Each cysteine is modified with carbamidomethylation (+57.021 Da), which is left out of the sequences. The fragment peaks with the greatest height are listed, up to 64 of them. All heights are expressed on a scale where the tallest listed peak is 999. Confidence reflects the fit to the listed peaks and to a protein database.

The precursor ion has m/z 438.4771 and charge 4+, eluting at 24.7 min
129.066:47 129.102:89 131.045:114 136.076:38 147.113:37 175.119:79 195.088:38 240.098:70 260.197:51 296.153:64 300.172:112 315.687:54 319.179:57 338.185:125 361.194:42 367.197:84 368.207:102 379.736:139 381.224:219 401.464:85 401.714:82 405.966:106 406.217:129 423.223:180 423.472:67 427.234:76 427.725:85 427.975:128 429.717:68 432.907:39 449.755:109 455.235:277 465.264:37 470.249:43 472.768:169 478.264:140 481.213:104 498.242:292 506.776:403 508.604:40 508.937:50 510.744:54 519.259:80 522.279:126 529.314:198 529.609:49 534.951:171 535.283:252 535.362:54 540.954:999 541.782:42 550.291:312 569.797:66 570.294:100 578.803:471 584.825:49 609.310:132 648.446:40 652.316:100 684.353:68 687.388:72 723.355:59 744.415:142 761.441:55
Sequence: (carb)-SPRGGPGSGGHGPLRYR (prob. 0.99)
Modified residues: carbamylation on the N-terminus; Chemical formula: C73H115N29O22; Monoisotopic mass: 1749.8771 Da; Explained intensity: 62%; Organism: Homo sapiens; Precursor neutral mass: 1749.879 Da
Identified fragments:
mz,ion
131.045,b1
136.076,immonium Y
175.119,y1
195.088,int GH
300.172,y7+++
319.179,y8+++
338.185,y2
367.197,y10+++
368.207,int PRGG
381.224,y6++
405.966,y16++++
406.217,y16++++ iso1
449.755,y7++
470.249,a5
478.264,y8++
481.213,b5-NH3
498.242,b5
506.776,y9++
508.604,y15+++
508.937,y15+++ iso1
522.279,int PRGGPG
540.954,y16+++
541.782,y10-NH3++
550.291,y10++
569.797,y11-H2O++
570.294,y11-NH3++
578.803,y11++
652.316,b7
684.353,y14++
687.388,y5-NH3
744.415,y6-NH3
761.441,y6

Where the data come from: Sample organism: Homo sapiens. Experimental condition: strain: U2OS; treatment: hydroxyurea; time: 24 h; extract: His10-SUMO-2 conjugate purification (denaturing). Enzyme used for proteolysis: trypsin. The fragments were produced by HCD.